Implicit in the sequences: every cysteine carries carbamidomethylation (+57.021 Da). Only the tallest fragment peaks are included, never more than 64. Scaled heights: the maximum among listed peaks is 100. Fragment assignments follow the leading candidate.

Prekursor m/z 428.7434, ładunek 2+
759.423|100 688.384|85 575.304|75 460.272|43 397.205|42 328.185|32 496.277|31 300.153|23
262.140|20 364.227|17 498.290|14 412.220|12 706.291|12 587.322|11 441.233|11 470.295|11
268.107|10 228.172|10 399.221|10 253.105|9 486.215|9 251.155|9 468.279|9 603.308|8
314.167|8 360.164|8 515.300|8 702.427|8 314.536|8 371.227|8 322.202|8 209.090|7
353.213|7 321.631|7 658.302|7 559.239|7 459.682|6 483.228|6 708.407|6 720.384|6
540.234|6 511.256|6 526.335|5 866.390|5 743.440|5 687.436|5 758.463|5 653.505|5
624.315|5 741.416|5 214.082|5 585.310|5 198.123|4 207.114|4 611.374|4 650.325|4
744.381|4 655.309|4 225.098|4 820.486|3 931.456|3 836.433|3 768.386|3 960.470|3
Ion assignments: y2 at 262.140, y4 at 460.272, y5 at 575.304, y6 at 688.384, y7 at 759.423, b4 at 397.205, b5 at 496.277, y7-H2O at 741.416, a5 at 468.279, internal-AID at 300.153, internal-IDV at 328.185, internal-AIDV at 399.221
Proposed sequence: PAIDVVDK
How sure: very high
PTMs: none
Formula: C38H65N9O13
Mass error: +2.4 ppm
Cleavages seen: 6 of 7
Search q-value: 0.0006
Organism: Mus musculus
Measured neutral mass: 855.472 Da
Order taken from the database: D7-K8

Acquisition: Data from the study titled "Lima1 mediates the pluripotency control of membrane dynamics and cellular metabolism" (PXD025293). Organism of origin: Mus musculus. The sample: treatment: proximity-dependent biotinylation of Lima1 interactors; extract: anti-biotin antibody enrichment of biotinylated peptides. The proteins were cleaved with trypsin. Which instrument? timsTOF Pro. Multiply charged fragments may be listed at their singly charged m/z, since the data were charge-deconvoluted.